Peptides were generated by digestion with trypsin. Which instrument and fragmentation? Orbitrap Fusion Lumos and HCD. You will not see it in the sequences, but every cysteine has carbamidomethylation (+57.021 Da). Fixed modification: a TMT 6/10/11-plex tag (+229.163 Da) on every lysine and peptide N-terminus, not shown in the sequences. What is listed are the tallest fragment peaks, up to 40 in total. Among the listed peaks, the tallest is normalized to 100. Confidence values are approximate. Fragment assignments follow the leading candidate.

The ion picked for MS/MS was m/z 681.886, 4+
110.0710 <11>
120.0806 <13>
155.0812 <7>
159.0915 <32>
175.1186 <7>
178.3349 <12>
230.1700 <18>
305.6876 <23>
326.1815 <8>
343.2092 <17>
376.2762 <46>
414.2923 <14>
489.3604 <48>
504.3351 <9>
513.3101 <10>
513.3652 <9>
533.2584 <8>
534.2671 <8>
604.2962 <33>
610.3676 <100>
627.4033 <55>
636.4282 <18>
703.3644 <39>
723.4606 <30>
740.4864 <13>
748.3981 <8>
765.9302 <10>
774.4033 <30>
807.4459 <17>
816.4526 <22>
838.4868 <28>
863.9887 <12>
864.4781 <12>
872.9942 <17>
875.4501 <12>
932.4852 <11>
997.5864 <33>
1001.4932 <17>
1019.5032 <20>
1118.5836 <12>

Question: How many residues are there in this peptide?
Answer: The peptide has 25 residues.

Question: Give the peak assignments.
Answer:
y6 610.37
b4 627.40
b8 997.59
b5-NH3 723.46
y6²⁺ 305.69
b14²⁺ 816.45
intact tag 230.17
y3 343.21
b15²⁺ 872.99
b14-H2O²⁺ 807.45
b2 414.29
b5 740.49
b15-H2O²⁺ 863.99
y17²⁺ 864.48
immonium H 110.07
y5 513.31
b13²⁺ 765.93
b3 513.37
int. PGLHE 534.27
y3-NH3 326.18
int. PG 155.08
y1 175.12

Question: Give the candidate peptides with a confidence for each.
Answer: ALVNLAADPGLHETLLAADPGLPAR
Confidence: 99%

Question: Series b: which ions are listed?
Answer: b2, b3, b4, b5, b8, b13, b14 and b15.

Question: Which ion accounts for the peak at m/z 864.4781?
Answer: At m/z 864.4781 the ion is y17²⁺, which denotes the last 17 residues (PGLHETLLAADPGLPAR), charge 2+.

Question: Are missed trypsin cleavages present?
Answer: Missed cleavages: none.